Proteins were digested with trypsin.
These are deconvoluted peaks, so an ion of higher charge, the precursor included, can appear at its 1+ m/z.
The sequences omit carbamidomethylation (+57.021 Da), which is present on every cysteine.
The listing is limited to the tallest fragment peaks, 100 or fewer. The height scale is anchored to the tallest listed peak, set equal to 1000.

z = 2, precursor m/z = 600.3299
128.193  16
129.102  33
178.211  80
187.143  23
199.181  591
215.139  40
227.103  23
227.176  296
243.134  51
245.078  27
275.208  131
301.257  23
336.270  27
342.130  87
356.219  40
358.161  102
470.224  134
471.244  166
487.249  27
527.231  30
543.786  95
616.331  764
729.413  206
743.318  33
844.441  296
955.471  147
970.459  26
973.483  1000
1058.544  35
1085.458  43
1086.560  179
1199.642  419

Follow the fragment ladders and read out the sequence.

Precursor record: m/z 600.3299 | charge 2+ | neutral mass 1198.645 Da.

The y series is read from the C-terminus and starts from water plus a proton (19.018):
y2 275.208: +256.190 = maybe K + K
y ion 616.331: +341.123 = an unassigned stretch
y ion 729.413: +113.082 = L/I
y ion 844.441: +115.028 = D
y ion 973.483: +129.042 = E
y ion 1086.560: +113.077 = L/I
The gap from the last y ion to the whole peptide (MH+) is 113.09, which corresponds to L/I

b series | from N-terminus | start H+ (1.007):
b2 227.176: +226.169 = maybe L/I + L/I
b3 356.219: +129.043 = E
b4 471.244: +115.025 = D

The steps fix LLEDL[341.123][256.190], where a mass stands for residues that they leave open. Mass does not tell L from I, so L stands for either.

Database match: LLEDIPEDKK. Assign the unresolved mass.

341.123 Da is PED, whose residues add up to 341.122.
256.190 Da is KK, whose residues add up to 256.190.
Peptide mass: 1198.645 Da (calculated).

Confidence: 0.99
Peak annotations: 129.102: y(1)-H2O, 199.181: a(2), 215.139: int LE-CO, 227.103: int PE, 227.176: b(2), 243.134: int LE, 245.078: int ED, 275.208: y(2), 342.130: int PED, 356.219: b(3), 358.161: int LED, 470.224: int PEDK, 471.244: b(4), 487.249: y(8) 2+, 543.786: y(9) 2+, 616.331: y(5), 729.413: y(6), 844.441: y(7), 955.471: y(8)-H2O, 973.483: y(8), 1086.560: y(9)